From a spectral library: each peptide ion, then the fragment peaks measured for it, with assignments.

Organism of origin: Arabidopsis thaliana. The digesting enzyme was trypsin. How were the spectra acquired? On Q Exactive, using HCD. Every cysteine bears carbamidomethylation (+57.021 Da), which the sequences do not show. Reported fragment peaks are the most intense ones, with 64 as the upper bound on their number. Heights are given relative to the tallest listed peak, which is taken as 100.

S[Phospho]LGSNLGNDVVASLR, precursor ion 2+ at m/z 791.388
-----
[930.5011:100] y9
[742.3981:76] prec-98^2
[659.3805:71]
[244.1658:46]
[226.2436:39]
[743.4261:38]
[824.5245:34]
[1052.6102:31]
[240.1344:29] b3-98
[733.8881:29]
[1043.5848:29] y10
[446.2725:25] y4
[554.2944:23] b6-98
[1248.7354:22]
[970.4362:22]
[756.8954:21]
[938.5688:20]
[545.3413:20] y5
[501.3043:19]
[375.2357:19] y3
[873.4789:19] y8
[1244.6587:18] y12
[1157.6289:18] y11
[266.1500:16]
[624.8684:15]
[336.0959:15]
[644.4085:14] y6
[441.2089:14] b5-98
[759.4352:13] y7
[733.3917:12]
[327.1659:11] b4-98
[725.3738:11]
[175.1191:10] y1
[537.2683:10]
[760.3029:10]
[783.9055:9]
[423.1998:9]
[846.4235:9]
[1322.6475:9]
[169.0974:8]
[724.8854:8]
[734.9059:8]
[614.3873:8]
[755.7100:8]
[155.1179:8]
[646.2607:8]
[651.3463:7] y13^2
[226.2592:7]
[1340.6610:7]
[1301.6825:7] y13
[845.9174:7]
[1184.5563:7]
[226.1549:7]
[707.9056:7]
[969.4364:7]
[424.1832:6]
[183.1126:6] b2-98
[228.1343:6] int. NL
[756.0457:6]
[783.4087:6]
[183.1491:6]
[755.3755:6]
[284.1968:6]
[913.4813:6] y9-17
-----
Estimated confidence: secure

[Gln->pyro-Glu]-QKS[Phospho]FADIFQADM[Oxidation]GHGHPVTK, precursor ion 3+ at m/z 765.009
-----
[732.6844:100] prec-98^3+i
[226.2505:100]
[732.3505:62] prec-98^3
[240.1342:33] b2
[444.2819:29] y4
[870.4146:26] y16^2
[248.1609:25] y2
[978.9608:25]
[720.8390:23] y13^2
[743.6741:22] prec-64^3
[777.3810:22] y14^2
[834.8887:18] y15^2
[978.4497:18] y18-98^2
[456.2218:18] b4-98
[711.3475:16]
[727.3406:14]
[758.9973:14] prec-18^3
[647.2980:13] y12^2
[403.1588:13]
[652.9722:13]
[638.3601:12] y6
[175.1182:11]
[711.0113:10]
[876.8843:10]
[726.6785:10]
[902.4360:10] b8-98
[490.2401:9] y9^2
[726.0318:9]
[652.6363:9]
[943.9413:9] y17^2
[1024.9681:8] b19-98^2
[288.1328:8]
[753.9960:8]
[226.2355:8]
[642.2845:8] b6-98
[527.2596:8] b5-98
[711.8317:8] y13-18^2
[201.1230:8] int. VT
[738.3391:8]
[740.2617:8] b6
[1024.4321:8]
[222.1238:7] b2-18
[975.4282:7]
[946.4459:7]
[499.2642:7]
[615.3011:7] y12-64^2
[821.3842:7]
[583.2714:7] y11^2
[853.3475:7] b7
[802.8959:7] y15-64^2
[716.2899:7]
[1018.0185:6]
[757.3765:6]
[1145.1321:6]
[886.4328:6]
[597.2601:6]
[832.4398:6] y8
[159.1126:6]
[838.9026:6]
[903.9417:6]
[638.2896:6] y12-18^2
[883.4084:6]
[924.9706:6]
[735.8444:6]
-----
Estimated confidence: secure

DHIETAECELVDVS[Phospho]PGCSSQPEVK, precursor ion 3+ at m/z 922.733
-----
[472.2763:100] y4
[890.0668:66] prec-98^3
[1085.4211:51] b9
[544.7558:50] y10^2
[1198.5052:44] b10
[1297.5702:39] b11
[1088.5056:33] y10
[796.3473:29] b7
[253.0933:25] b2
[599.7556:24] b10^2
[900.3843:24]
[1412.5999:24] b12
[226.2421:23]
[1255.5007:23] y11
[1580.6940:22] b14-98
[774.4023:22] y7
[1329.5701:22]
[579.2657:21] y11-98^2
[884.3969:21]
[1372.6213:21] y13-98+i
[1371.6270:20] y13-98
[246.1811:20] y2
[1511.6737:20] b13
[991.4528:18] y9
[649.2918:17] b11^2
[801.3195:16]
[1256.4872:16]
[686.3145:16] y13-98^2
[1214.5477:14]
[1469.5967:14] y13
[999.4534:14]
[543.2136:14] b9^2
[628.8061:14] y12-98^2
[359.1927:13]
[366.1776:13] b3
[628.2521:12] y11^2
[839.8821:12]
[914.3972:12]
[1470.6343:12]
[217.0820:12]
[851.3682:12]
[1157.5291:12] y11-98
[495.2205:11] b4
[884.0331:11]
[873.9251:11]
[956.3766:11] b8
[1099.4631:11]
[667.3054:10] b6
[497.7083:10]
[707.3057:10] b12^2+i
[687.3693:10] y6
[706.8063:9] b12^2
[1090.4989:9]
[874.4084:9]
[226.2579:9]
[846.3520:9]
[934.4268:9] y8
[403.1470:9]
[288.1191:8]
[994.4101:7]
[411.1639:7]
[596.2669:7] b5
[1471.6633:7]
[631.2595:7]
-----
Estimated confidence: probable

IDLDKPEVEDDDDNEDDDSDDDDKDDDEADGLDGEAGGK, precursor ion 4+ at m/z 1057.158
-----
[1242.4501:100] y24^2
[803.3886:93] y9
[633.2836:88] y7
[1053.1543:84] prec-17^4+i
[518.2567:80] y6
[918.4153:76] y10
[1052.9084:51] prec-17^4
[989.4536:45] y11
[910.4876:44] b8
[1184.9358:43] y23^2
[871.8656:41] b15^2
[1069.9103:39] y21^2
[1127.4227:34] y22^2
[1306.9709:33] y25^2
[332.1925:30] y4
[1039.5308:30] b9
[811.4229:25] b7
[457.2300:24] b4
[1026.3944:21] y20^2
[1499.6367:20] b13
[1044.4011:19] b18^2
[807.8475:19] b14^2+i
[750.3208:19] b13^2
[1048.6487:18]
[807.3467:17] b14^2
[968.8799:17] y19^2
[1333.1748:17] y37^3
[1048.8962:17]
[585.3257:16] b5
[1366.1890:16]
[1422.0134:16]
[746.3677:16] y8
[1052.6689:14]
[1118.5118:14]
[1363.9978:13] y26^2
[1154.5618:13] b10
[986.8933:13] b17^2
[1384.6212:13] b12
[1214.4363:13] y34^3
[346.0873:12] int. DDD
[1233.4349:12] y24-18^2
[1463.5790:12] y15
[1371.5172:11] y38^3
[929.3777:11] b16^2
[911.3662:11] y18^2
[1271.5284:11]
[1048.3943:11]
[1269.5847:10] b11
[863.3534:10] b15-17^2
[495.2289:10] y11^2
[853.8542:9] y17^2
[1554.5691:9] b27^2
[1479.5144:9]
[1136.3942:9]
[1156.4980:9]
[1104.4065:9]
[1741.1345:9]
[796.3381:9] y16^2
[1297.9612:9] y25-18^2
[704.2017:8]
[1421.4988:8] y27^2
[1142.0770:8]
[1203.4171:8]
[1161.0886:8]
-----
Estimated confidence: secure

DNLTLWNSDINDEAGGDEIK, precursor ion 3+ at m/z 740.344
-----
[226.2410:100]
[226.2568:67]
[618.3088:65] y6
[230.0773:60] b2
[689.3470:54] y7
[1047.4564:47] y10
[426.1981:30] b4-18
[539.2821:27] b5-18
[818.3932:25] y8
[933.4169:22] y9
[343.1614:20] b3
[444.2106:20] b4
[561.2880:19] y5
[1059.4788:16] b9
[557.2934:15] b5
[159.0917:15] W immonium
[211.1446:15]
[707.0265:14]
[202.0819:14] a2
[161.0920:13]
[2212.5029:13]
[948.4864:13]
[260.1974:12] y2
[1362.6041:12] y13
[726.3464:12] b6-17
[183.1495:12]
[832.3682:12]
[213.0500:12] b2-17
[891.4526:11]
[635.3284:11]
[823.3599:11] y15-17^2
[812.4048:10]
[1015.9630:10]
[771.9000:10]
[751.0435:10]
[1145.4343:10]
[734.3937:9]
[743.3757:9] b6
[952.1041:9]
[1030.7665:9]
[315.1654:9] a3
[272.1244:9]
[891.9662:9]
[201.1242:8]
[2046.7114:8]
[1081.8480:8]
[454.2746:8]
[715.3575:8]
[152.5882:8]
[783.7062:8]
[248.2090:8]
[171.0768:8]
[476.2622:8]
[717.3158:7]
[217.0822:7]
[471.0520:7]
-----
Estimated confidence: secure